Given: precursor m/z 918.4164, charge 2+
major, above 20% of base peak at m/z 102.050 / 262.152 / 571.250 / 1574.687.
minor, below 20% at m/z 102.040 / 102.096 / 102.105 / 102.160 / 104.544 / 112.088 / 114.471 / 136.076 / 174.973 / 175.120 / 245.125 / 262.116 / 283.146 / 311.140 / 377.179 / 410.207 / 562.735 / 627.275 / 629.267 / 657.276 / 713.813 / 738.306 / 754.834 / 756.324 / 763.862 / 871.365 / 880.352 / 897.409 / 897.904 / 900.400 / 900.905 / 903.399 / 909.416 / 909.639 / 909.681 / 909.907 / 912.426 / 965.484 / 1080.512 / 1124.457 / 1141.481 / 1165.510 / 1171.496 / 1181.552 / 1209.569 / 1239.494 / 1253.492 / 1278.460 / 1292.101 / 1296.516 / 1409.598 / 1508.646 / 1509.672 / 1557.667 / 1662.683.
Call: YFVLGDNRDESYDSR, probability 99%
Monoisotopic mass: 1834.8122 Da | Backbone bonds with an ion: 10 of 14 | Source protein: Signal peptidase I (lepB, A0A4P6HK74) | Position in protein: 148-162 | Measured neutral mass: 1834.818 Da | Residues the ladder does not order: Y1-F2, G5-D6, N7-R8, S11-Y12
Assignments: 112.088 is immonium R-NH3 | 136.076 is immonium Y | 175.120 is y1 | 245.125 is y2-NH3 | 262.152 is y2 | 283.146 is a2 | 311.140 is b2 | 377.179 is y3 | 410.207 is b3 | 562.735 is y9-NH3^2 | 571.250 is y9^2 | 627.275 is y5 | 657.276 is y11^2 | 713.813 is y12^2 | 738.306 is y6-H2O | 754.834 is y13-NH3^2 | 756.324 is y6 | 909.416 is precursor-H2O^2 | 909.907 is precursor-NH3^2 | 965.484 is b8 | 1080.512 is b9 | 1124.457 is y9-NH3 | 1141.481 is y9 | 1209.569 is b10 | 1239.494 is y10-NH3 | 1296.516 is y11-NH3 | 1409.598 is y12-NH3 | 1508.646 is y13-NH3 | 1557.667 is b13-NH3 | 1574.687 is b13

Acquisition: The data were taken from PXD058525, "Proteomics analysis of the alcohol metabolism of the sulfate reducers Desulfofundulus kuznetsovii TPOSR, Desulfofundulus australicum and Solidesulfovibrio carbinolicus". Sample conditions: material: cells; genotype: wild type; treatment: electron donor: ethanol; dose: 20 mM; medium: sulfate basal medium with cobalt and vitamin B12; time: mid-exponential phase. The enzyme used for digestion was trypsin. Mass spectrometer: Orbitrap Exploris 480. Fragmentation method: HCD.